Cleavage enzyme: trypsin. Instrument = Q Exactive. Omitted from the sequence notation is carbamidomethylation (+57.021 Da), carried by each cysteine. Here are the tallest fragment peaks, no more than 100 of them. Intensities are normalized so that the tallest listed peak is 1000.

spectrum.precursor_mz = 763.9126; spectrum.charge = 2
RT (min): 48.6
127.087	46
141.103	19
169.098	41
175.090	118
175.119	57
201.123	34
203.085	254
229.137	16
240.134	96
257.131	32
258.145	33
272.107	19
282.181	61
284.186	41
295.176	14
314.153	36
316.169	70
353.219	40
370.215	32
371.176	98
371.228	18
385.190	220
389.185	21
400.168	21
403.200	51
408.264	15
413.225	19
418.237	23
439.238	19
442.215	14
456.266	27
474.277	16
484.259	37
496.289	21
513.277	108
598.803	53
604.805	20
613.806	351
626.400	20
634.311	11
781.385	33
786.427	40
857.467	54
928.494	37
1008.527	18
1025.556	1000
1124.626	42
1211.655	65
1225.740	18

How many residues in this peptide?
Its length is 14 residues.

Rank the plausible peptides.
AMLSVPAACLPQIR (confident)

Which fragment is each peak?
141.103 (internal PA-CO), 169.098 (internal PA), 175.090 (a2+), 175.119 (y1+), 201.123 (internal LS), 203.085 (b2+), 240.134 (internal PAA), 316.169 (b3+), 371.176 (internal CLP), 385.190 (b4-H2O+), 400.168 (internal PAAC), 403.200 (b4+), 442.215 (internal ACLP), 484.259 (b5-H2O+), 496.289 (y4-NH3+), 513.277 (y9++), 626.400 (y5+), 786.427 (y6+), 857.467 (y7+), 1008.527 (y9-NH3+), 1025.556 (y9+), 1124.626 (y10+), 1211.655 (y11+)